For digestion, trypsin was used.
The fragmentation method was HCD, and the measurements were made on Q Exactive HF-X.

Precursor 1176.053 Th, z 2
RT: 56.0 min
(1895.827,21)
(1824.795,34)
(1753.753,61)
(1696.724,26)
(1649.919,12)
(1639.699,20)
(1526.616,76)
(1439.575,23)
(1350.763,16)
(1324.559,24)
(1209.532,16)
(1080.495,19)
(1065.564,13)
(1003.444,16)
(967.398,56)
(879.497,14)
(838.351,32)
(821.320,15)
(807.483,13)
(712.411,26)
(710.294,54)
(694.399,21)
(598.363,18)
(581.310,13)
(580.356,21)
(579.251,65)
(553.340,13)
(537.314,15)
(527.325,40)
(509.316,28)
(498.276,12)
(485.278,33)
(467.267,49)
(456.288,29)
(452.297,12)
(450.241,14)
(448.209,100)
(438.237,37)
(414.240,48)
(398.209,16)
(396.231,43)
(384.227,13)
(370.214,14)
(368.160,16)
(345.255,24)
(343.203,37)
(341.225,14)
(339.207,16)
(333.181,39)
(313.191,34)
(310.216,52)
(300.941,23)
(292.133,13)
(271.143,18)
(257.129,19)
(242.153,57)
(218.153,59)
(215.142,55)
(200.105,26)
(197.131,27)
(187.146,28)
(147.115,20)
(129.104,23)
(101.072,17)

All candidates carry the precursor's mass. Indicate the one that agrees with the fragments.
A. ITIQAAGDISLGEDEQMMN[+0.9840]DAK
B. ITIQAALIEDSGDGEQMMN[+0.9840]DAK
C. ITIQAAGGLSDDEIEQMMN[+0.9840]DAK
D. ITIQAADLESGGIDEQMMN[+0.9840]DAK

Best fit: C

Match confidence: 0.99
Explained peaks: imm. Q (101.072), y1-H2O (129.104), y1 (147.115), a2 (187.146), b2-H2O (197.131), int(QA) (200.105), b2 (215.142), y2 (218.153), int(IQ) (242.153), int(AAGG) (257.129), int(QAA) (271.143), b3-H2O (310.216), int(IQA) (313.191), y3 (333.181), int(TIQ) (343.203), int(IQAA) (384.227), int(TIQA) (414.240), y4 (448.209), b4 (456.288), b5-H2O (509.316), b5 (527.325), y5 (579.251), b6-H2O (580.356), b6 (598.363), b8-H2O (694.399), y6 (710.294), b8 (712.411), b9-H2O (807.483), y7-NH3 (821.320), y7 (838.351), y8 (967.398), y19-H2O^2 (1003.444), y10 (1209.532), y11 (1324.559), y12 (1439.575), y13 (1526.616), y14 (1639.699), y15 (1696.724), y16 (1753.753), y17 (1824.795), y18 (1895.827)